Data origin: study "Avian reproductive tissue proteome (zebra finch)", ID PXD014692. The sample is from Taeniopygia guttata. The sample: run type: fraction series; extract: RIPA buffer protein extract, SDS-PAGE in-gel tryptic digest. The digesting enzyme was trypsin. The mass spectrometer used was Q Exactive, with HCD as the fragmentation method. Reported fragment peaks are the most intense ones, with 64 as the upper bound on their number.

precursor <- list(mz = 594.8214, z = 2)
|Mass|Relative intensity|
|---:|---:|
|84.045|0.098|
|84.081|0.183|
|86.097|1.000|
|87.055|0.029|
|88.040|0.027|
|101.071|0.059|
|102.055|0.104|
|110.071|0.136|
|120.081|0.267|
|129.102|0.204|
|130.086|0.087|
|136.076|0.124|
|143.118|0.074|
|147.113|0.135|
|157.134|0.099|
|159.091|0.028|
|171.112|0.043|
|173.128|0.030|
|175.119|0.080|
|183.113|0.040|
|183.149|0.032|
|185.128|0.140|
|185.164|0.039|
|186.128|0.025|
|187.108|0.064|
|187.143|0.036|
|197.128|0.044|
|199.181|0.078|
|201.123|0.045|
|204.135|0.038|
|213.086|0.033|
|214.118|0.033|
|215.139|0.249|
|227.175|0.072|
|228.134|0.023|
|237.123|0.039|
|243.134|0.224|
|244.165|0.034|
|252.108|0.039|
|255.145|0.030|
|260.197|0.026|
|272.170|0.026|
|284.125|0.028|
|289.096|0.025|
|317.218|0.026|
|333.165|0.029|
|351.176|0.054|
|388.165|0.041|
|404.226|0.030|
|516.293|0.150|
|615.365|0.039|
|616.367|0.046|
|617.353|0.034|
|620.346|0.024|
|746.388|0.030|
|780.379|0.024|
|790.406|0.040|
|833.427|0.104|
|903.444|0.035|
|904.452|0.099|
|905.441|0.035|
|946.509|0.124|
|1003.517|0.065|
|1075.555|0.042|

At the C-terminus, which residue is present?
Lysine [K].

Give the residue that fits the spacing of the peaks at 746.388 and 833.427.
Taking the difference yields 87.039, in agreement with serine (S), residue mass 87.032.

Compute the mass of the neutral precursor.
Computed: 1187.628 Da. Method: (m/z − 1.00728) × 2.

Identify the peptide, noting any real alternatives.
LELSEDELLK (confident, 99%)

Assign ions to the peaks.
147.113 is y1, 260.197 is y2, 617.353 is y5, 746.388 is y6, 833.427 is y7, 946.509 is y8, 1075.555 is y9, 243.134 is b2, 129.102 is y1-H2O, 130.086 is y1-NH3, 215.139 is a2, 84.045 is imm E-H2O, 84.081 is imm K-NH3, 86.097 is imm L/I, 88.040 is imm D, 102.055 is imm E

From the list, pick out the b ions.
b2.